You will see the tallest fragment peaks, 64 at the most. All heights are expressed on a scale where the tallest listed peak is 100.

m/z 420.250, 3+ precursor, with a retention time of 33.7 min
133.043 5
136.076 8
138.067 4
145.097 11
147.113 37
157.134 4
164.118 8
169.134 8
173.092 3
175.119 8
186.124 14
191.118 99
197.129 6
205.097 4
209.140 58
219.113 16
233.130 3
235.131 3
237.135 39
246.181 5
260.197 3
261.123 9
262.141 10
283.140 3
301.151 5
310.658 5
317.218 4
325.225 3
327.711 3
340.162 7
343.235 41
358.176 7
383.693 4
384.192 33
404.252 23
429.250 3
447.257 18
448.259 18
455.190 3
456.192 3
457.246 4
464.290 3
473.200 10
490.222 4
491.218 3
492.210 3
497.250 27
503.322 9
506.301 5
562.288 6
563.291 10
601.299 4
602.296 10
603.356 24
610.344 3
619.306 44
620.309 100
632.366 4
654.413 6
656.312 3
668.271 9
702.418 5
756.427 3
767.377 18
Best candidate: KKLEQEVSGLK
How sure: 90%
Formula: C55H99N15O18; Theoretical neutral mass: 1257.7293 Da; Bonds covered: 6 of 10; Neutral mass: 1257.728 Da
Fragment matches: {"147.113": "y1+", "260.197": "y2+", "317.218": "y3+", "404.252": "y4+", "503.322": "y5+", "632.366": "y6+", "756.427": "b6+"}
Another precursor seems to contribute: HVPYPVK/2 at m/z 420.24, with b2+ 237.135, y2+ 246.181, y3+ 343.235, b4+ 497.250, y4+ 506.301, y5+ 603.356, y6+ 702.418

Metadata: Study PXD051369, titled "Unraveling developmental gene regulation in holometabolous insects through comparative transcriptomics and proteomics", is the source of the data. Origin (species): Bombyx mori. Experimental condition: material: whole animal; time: pupa, day 3 post-pupation; stage: pupa. The digestion used trypsin. The mass spectrometer used was Orbitrap Exploris 480, with HCD as the fragmentation method.